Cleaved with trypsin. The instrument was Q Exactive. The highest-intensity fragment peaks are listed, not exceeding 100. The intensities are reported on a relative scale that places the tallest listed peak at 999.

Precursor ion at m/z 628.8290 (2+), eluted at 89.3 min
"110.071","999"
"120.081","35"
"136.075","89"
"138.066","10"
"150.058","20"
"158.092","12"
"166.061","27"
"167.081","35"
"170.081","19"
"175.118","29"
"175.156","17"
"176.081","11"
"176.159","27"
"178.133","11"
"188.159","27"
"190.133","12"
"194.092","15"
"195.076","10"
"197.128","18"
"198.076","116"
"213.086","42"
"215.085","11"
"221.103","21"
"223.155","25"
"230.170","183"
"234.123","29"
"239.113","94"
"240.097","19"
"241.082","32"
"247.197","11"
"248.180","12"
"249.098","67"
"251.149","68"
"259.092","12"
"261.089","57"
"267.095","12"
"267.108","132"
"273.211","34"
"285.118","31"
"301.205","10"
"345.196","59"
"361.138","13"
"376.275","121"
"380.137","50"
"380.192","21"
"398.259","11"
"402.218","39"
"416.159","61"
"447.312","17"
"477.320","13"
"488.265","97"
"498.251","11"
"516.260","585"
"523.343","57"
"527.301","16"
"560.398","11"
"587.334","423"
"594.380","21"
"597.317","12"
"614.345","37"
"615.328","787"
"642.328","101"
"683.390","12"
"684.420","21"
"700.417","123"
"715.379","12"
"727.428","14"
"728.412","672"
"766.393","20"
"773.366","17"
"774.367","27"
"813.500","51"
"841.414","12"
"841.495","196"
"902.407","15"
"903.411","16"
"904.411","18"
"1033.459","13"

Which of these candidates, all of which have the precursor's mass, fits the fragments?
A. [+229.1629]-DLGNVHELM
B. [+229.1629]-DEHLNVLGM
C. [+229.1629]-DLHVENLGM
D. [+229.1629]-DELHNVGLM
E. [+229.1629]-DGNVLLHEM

[+229.1629]-DGNVLLHEM, option E.

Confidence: 98%
Assignments: 110.071 = H immonium | 150.058 = y1 | 223.155 = int LH-CO | 230.170 = tag ion | 239.113 = int HE-CO | 249.098 = int HE-H2O | 251.149 = int LH | 261.089 = y2-H2O | 267.108 = int HE | 345.196 = b1 | 380.192 = int LHE | 402.218 = b2 | 416.159 = y3 | 488.265 = a3 | 498.251 = b3-H2O | 516.260 = b3 | 587.334 = a4 | 597.317 = b4-H2O | 615.328 = b4 | 642.328 = y5 | 700.417 = a5 | 728.412 = b5 | 813.500 = a6 | 841.495 = b6